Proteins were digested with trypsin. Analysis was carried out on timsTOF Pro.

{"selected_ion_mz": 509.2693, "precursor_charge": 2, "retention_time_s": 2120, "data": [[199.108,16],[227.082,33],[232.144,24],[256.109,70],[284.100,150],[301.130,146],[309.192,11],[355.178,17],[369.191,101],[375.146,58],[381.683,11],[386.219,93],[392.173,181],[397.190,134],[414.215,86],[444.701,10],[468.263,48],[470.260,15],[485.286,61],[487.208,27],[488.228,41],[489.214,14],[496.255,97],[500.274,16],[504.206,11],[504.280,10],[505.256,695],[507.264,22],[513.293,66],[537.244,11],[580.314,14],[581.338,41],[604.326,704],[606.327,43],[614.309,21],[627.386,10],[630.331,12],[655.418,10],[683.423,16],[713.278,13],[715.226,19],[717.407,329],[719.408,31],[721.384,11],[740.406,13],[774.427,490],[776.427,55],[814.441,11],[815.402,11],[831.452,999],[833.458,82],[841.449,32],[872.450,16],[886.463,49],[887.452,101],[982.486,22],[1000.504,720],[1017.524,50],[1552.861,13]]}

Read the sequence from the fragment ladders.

For precursor m/z 509.2693 and charge 2+: neutral mass 1016.524 Da.

With water plus a proton (19.018) as the starting point, the y ladder from the C-terminus reads:
y2 232.144: +213.126 = a gap that fits G + R, or N + V (order open)
y3 392.173: +160.029 = C(+57.02)
y4 505.256: +113.083 = L/I
y5 604.326: +99.070 = V
y6 717.407: +113.081 = L/I
y7 774.427: +57.020 = G
y8 831.452: +57.025 = G
From the final y ion to the whole peptide (MH+): 186.08 = W

b series, N-terminal end first, starting from the mass of a proton (1.007):
b? 301.130: +300.123 = a gap that fits H + Y, or N + W (order open)
b? 414.215: +113.085 = L/I

So far the sequence reads WGGLVLC[Carbamidomethyl](213.126 Da), with masses in place of the unread parts. Each L may be isoleucine.

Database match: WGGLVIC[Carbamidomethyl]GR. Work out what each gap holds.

213.126 = GR (calculated 213.123)
The whole peptide comes to 1016.523 Da, against 1016.524 measured.

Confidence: confident, 99%
Matched peaks: 232.144 [y2], 392.173 [y3], 505.256 [y4], 604.326 [y5], 717.407 [y6], 774.427 [y7], 831.452 [y8], 301.130 [b3], 414.215 [b4], 375.146 [y3-NH3], 488.228 [y4-NH3], 386.219 [a4]